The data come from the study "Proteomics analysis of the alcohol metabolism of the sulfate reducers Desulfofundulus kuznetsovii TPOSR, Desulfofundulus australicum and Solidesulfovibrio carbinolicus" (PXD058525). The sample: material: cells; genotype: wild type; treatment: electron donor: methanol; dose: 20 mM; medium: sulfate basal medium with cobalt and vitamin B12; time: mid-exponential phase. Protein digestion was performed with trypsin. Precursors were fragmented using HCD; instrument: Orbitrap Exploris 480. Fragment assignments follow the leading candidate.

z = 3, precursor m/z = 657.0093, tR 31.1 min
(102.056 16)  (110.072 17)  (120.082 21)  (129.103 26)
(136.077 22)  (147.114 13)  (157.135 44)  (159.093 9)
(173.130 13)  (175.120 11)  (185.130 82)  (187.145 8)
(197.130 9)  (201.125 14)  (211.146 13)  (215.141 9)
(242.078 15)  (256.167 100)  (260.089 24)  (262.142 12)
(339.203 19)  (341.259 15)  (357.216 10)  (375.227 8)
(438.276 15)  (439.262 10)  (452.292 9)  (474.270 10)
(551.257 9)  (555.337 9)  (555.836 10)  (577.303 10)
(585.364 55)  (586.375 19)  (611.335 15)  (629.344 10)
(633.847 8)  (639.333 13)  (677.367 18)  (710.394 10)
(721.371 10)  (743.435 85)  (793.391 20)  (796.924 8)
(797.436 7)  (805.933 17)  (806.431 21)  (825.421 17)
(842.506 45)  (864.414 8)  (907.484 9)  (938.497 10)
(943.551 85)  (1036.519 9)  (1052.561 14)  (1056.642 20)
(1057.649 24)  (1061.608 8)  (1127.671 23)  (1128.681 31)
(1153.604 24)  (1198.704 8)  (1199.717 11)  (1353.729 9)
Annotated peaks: y1+ +R = 175.120, y4+ +DIA = 474.270, y5+ +H = 611.335, y6+ +V = 710.394, y7+ +D = 825.421, y8+ +L = 938.497, y9+ +N = 1052.561, y10+ +T = 1153.604, y10++ = 577.303, y11++ +L = 633.847, y12+ +S = 1353.729, y12++ = 677.367, y15++ +GTV = 805.933, b3+ +DGS = 260.089, y15-H2O++ = 796.924, y15-NH3++ = 797.436, b3-H2O+ = 242.078, immonium H = 110.072, y15++ isotope = 806.431
Assignment: DGSVGTVSLTNLDVHDIAR
Reliability: 0.99
Close rivals: none found
Modifications: none
Monoisotopic mass: 1967.9912 Da
Explained intensity: 21%
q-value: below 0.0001
From protein: tRNA (guanine-N(1)-)-methyltransferase (trmD, A0A4P6HHH4)
Measured neutral mass: 1968.006 Da
Residues the ladder does not order: D1-S3, G5-V7, D16-A18
Looks chimeric with: IAALTVSAPLIDK, 2+, precursor 656.40. Ions: y1+ = 147.114, b2+ = 185.130, b3+ = 256.167, y2+ = 262.142, y3+ = 375.227, y5+ = 585.364, y7+ = 743.435, y8+ = 842.506, y9+ = 943.551, y10+ = 1056.642, y11+ = 1127.671, y12+ = 1198.704